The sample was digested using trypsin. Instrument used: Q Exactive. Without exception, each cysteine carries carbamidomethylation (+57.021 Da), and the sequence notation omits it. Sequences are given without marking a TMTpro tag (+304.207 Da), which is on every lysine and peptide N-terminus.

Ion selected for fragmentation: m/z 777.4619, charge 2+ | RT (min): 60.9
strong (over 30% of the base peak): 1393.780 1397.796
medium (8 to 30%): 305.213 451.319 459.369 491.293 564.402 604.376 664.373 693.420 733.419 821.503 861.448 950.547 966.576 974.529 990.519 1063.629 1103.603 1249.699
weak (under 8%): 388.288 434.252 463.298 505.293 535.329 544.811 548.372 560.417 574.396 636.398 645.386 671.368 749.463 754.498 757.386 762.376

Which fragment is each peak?
y1 +K	451.319
y2 +L	564.402
y4 +EQ	821.503
y5 +E	950.547
y6 +L	1063.629
b1 +W	491.293
b2 +L	604.376
b3 +E	733.419
b5 +EQ	990.519
b6 +L	1103.603
a1	463.298
whole tag	305.213

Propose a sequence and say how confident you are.
WLEEQLK (confidence 98%)

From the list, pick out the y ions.
y1, y2, y4, y5 and y6.

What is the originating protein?
Golgin subfamily A member 3 (GOLGA3, Q08378), residues 157 to 163.

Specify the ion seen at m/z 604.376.
m/z 604.376 is due to b2, that is, the first 2 residues (WL), charge 1+.